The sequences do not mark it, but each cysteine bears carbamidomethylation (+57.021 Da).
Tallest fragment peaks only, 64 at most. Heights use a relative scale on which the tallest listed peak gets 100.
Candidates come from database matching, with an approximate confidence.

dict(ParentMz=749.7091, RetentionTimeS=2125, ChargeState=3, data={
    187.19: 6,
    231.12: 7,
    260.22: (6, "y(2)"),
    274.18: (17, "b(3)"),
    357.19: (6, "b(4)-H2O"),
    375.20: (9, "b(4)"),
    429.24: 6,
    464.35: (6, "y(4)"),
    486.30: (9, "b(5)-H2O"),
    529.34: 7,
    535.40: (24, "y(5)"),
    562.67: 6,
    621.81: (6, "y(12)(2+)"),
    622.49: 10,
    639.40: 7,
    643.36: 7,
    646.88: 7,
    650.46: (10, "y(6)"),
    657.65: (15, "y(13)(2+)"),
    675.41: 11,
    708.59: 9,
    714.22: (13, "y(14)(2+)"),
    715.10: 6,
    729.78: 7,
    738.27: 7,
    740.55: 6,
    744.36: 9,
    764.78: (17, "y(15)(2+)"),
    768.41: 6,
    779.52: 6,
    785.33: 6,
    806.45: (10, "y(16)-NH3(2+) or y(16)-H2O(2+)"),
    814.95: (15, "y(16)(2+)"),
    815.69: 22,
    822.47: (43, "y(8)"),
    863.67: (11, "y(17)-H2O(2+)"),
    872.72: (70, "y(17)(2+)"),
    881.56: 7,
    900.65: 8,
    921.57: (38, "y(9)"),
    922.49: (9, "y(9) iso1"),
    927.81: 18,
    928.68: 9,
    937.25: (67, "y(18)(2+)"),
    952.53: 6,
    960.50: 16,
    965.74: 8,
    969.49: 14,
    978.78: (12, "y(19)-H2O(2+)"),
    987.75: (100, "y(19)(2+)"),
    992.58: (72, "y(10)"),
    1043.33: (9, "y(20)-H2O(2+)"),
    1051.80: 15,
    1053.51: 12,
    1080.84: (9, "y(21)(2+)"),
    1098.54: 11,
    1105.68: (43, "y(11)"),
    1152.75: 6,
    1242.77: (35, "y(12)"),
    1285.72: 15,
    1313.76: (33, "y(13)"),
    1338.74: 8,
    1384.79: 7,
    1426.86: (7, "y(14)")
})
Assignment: SGETEDTTIAHLAVATDAGFIK (0.99)
Mods: none
Precursor error: -0.5 ppm
Matched intensity: 69%

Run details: Sample details: run type: fraction series; organism: Candidatus Nanohaloarchaeum antarcticus with Halorubrum lacusprofundi (enrichment co-culture); material: cells (whole cell protein extract); extract: SDS-PAGE gel slice, in-gel trypsin digest; fraction: gel slice 52-95 kDa. Enzyme used for proteolysis: trypsin. Instrument: Orbitrap Fusion Lumos. Fragment masses are of low resolution, good to about 0.5 m/z.